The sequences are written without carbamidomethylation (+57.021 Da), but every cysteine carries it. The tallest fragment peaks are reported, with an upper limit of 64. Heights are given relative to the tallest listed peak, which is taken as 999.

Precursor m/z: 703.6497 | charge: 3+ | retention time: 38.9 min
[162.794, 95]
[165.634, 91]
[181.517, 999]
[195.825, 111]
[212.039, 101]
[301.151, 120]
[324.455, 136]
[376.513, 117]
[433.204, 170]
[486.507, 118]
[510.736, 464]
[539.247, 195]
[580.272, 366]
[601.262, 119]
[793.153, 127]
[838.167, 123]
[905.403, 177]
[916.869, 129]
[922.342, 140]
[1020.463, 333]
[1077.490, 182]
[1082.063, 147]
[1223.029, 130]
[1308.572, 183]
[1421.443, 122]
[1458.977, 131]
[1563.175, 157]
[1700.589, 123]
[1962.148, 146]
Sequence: AAASPSNTTSGSGPDDLFEER (prob. 0.90)
PTMs: none
Molecular formula: C86H133N25O37
Matched intensity: 39%
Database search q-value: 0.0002
From protein: MYND-type domain-containing protein (CHLRE_06g298600v5, A0A2K3DQT1)
Position in protein: 264-284
Neutral mass: 2107.927 Da
What each peak is: 301.15 (b4+), 433.20 (y3+), 510.74 (y8++), 539.25 (y9++), 580.27 (y4+), 905.40 (y7-H2O+), 1020.46 (y8+), 1077.49 (y9+), 1308.57 (y12+)

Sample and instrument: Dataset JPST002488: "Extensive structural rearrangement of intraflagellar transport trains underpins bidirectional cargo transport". Source organism: Chlamydomonas reinhardtii. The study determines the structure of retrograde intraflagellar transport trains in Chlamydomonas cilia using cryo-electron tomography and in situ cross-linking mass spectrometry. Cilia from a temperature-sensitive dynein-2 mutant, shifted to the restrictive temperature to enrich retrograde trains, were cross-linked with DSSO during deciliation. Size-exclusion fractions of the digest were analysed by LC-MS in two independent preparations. The sample: strain: CC-4422 (dhc1b-3, mt+); genotype: dhc1b-3 temperature-sensitive dynein-2 heavy chain mutant; material: cilia; treatment: 34 °C for 10 hours, in situ DSSO cross-linking; medium: Tris-acetate-phosphate (TAP); extract: DSSO cross-linked peptides, size exclusion chromatography fraction; fraction: SEC C4. The proteins underwent trypsin digestion. Data were collected on Orbitrap Eclipse.